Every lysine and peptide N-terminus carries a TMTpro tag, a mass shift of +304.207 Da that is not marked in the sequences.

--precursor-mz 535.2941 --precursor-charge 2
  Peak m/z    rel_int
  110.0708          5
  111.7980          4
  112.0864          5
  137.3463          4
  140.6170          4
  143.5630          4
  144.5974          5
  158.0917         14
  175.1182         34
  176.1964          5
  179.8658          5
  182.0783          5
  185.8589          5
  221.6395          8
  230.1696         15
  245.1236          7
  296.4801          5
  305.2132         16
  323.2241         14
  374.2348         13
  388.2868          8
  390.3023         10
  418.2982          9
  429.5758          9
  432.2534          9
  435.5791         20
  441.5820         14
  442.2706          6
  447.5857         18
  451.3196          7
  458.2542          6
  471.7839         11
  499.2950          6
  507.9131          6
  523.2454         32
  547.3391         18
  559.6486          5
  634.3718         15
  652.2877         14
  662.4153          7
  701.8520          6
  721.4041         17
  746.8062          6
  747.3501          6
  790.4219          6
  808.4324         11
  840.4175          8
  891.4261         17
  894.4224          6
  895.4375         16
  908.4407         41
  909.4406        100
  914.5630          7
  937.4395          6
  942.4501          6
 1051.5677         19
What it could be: {"IESSSSR": "good, 95%"}
Molecular formula: C37[13C]7H77N11[15N]2O17; Mass error: +0.1 ppm; Matched intensity: 30%; Cleavages seen: 6 of 6; Precursor neutral mass: 1068.574 Da
Fragment matches: 112.0864 [imm(R-NH3)], 158.0917 [y1-NH3], 175.1182 [y1], 245.1236 [y2-NH3], 305.2132 [whole tag], 390.3023 [a1], 418.2982 [b1], 523.2454 [y5], 547.3391 [b2], 634.3718 [b3], 652.2877 [y6], 721.4041 [b4], 790.4219 [b5-H2O], 808.4324 [b5]

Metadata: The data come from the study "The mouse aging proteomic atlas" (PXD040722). This one is from Mus musculus. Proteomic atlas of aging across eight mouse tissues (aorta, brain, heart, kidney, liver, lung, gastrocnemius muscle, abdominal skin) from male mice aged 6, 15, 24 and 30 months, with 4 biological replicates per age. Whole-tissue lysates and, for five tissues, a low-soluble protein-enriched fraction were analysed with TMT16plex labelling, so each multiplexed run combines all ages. Sample conditions: strain: C57BL/6J; genotype: wild type; mixed in run: ages 6, 15, 24 and 30 months. Enzymatic digestion was performed using trypsin. Note that the instrument was Orbitrap Fusion Lumos.